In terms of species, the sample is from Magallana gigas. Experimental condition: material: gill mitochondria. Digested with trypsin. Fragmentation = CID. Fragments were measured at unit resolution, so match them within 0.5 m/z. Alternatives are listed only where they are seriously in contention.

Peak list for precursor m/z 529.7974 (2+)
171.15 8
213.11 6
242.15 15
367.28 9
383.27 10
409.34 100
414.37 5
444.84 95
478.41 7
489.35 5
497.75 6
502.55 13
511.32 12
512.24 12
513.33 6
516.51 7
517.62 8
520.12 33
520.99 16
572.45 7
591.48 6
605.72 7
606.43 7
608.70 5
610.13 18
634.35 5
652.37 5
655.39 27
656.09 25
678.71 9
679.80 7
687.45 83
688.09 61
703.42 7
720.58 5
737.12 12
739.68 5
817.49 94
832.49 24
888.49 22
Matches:
* VAAPEIAM[Oxidation]IK, probability 0.99
Elemental formula: C47H83N11O14S
Precursor error: -3.7 ppm
Share of listed intensity explained: 45%
Bond coverage: 6 of 9
Precursor neutral mass: 1057.580 Da
Fragment assignments:
- b(2), 171.15
- b(3), 242.15
- y(7)²⁺, 409.34
- y(8)²⁺, 444.84
- y(4), 478.41
- y(5), 591.48
- b(7)-H2O, 634.35
- b(7), 652.37
- y(6)-NH3, 703.42
- y(6), 720.58
- y(7), 817.49
- y(8), 888.49